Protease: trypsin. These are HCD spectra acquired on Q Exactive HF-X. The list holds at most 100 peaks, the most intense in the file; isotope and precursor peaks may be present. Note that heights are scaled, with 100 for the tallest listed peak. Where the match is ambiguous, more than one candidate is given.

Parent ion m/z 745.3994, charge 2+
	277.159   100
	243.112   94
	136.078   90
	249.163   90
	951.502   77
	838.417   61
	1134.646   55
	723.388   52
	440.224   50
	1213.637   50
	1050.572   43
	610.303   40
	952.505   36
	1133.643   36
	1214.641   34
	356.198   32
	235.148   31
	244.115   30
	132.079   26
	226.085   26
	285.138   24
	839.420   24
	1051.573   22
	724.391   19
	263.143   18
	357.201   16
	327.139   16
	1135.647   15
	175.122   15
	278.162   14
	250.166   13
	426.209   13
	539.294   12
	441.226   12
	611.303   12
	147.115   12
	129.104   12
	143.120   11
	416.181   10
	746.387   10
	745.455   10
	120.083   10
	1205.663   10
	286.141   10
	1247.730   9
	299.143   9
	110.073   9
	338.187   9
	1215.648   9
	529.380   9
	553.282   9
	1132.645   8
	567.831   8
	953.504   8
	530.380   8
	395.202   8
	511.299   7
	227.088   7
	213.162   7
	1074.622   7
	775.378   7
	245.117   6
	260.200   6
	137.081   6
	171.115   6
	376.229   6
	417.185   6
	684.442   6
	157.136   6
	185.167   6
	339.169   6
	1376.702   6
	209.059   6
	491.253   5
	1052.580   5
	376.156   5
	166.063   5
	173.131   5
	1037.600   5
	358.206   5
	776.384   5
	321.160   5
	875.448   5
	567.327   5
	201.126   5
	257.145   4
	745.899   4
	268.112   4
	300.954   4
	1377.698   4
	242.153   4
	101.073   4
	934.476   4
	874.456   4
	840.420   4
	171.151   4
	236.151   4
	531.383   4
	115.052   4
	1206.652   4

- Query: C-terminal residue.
  Arginine (R).

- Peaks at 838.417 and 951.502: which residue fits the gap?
  Spacing 113.085 -> leucine or isoleucine (L/I), residue mass 113.084.

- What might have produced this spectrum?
  IYYVLDLGNTYR (high)

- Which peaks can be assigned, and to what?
  175.122 y1 +R; 338.187 y2 +Y; 553.282 y4 +NT; 610.303 y5 +G; 723.388 y6 +L; 838.417 y7 +D; 951.502 y8 +L; 1050.572 y9 +V; 1213.637 y10 +Y; 1376.702 y11 +Y; 277.159 b2 +IY; 440.224 b3 +Y; 539.294 b4 +V; 321.160 y2-17; 934.476 y8-17; 249.163 a2; 511.299 a4; 143.120 internal LG-28; 171.115 internal LG; 185.167 internal VL-28; 213.162 internal VL; 235.148 internal YV-28; 263.143 internal YV; 286.141 internal DLG; 299.143 internal YY-28; 327.139 internal YY; 376.229 internal YVL; 426.209 internal YYV; 136.078 Imm-Y; 137.081 Imm-Y isotope; 236.151 internal YV-28 isotope; 250.166 a2 isotope; 278.162 b2 isotope; 441.226 b3 isotope; 611.303 y5 isotope; 724.391 y6 isotope; 839.420 y7 isotope; 840.420 y7 2nd isotope; 952.505 y8 isotope; 953.504 y8 2nd isotope; 1051.573 y9 isotope; 1052.580 y9 2nd isotope; 1214.641 y10 isotope; 1215.648 y10 2nd isotope; 1377.698 y11 isotope